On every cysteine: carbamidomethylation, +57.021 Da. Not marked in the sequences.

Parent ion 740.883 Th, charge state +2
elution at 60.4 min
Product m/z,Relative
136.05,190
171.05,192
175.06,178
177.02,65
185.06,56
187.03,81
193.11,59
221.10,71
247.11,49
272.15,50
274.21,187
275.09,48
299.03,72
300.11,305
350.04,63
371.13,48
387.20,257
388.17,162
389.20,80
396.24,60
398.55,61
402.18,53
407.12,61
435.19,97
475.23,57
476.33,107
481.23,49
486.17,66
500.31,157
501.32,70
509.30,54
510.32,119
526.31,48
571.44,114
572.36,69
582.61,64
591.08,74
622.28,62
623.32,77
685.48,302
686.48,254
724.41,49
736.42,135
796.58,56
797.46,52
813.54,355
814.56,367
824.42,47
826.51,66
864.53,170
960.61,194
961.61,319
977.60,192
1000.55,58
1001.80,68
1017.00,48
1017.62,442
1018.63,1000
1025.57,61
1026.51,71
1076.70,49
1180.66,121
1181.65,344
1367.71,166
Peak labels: b3-H2O at 300.11; b4-H2O at 387.20; y8-NH3 at 960.61; y8 at 977.60; a2 at 175.06; y7 at 864.53; y6 at 736.42; y4 at 510.32; a5 at 476.33; y5 at 623.32; y2 at 299.03; b5-H2O at 486.17; y10++ at 582.61; y3 at 396.24; y9 at 1076.70
Proposed peptides:
- SDDSVIQLLNPNR(+10) (prob. 0.99)
Modifications: a heavy SILAC label on R13
Theoretical neutral mass: 1479.7557 Da
Matched intensity: 23%
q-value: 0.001
From protein: Cell adhesion molecule 1 (CADM1, Q9BY67)
Location: 69-81
Protein's organism: Homo sapiens

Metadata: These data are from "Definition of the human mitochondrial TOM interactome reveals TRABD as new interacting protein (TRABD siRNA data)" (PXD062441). Biological source: Homo sapiens. Recorded for this sample: strain: HEK293 Flp-In T-REx; material: whole cell lysate; medium: SILAC DMEM high glucose with 10% dialyzed FBS; time: 72 h after siRNA transfection; silac mix: TRABD siRNA versus non-targeting siRNA. Digestion of the proteins employed trypsin. Peptides were fragmented with HCD and the spectra were recorded on Orbitrap Ascend. The fragment scans are low resolution (about ±0.5 m/z).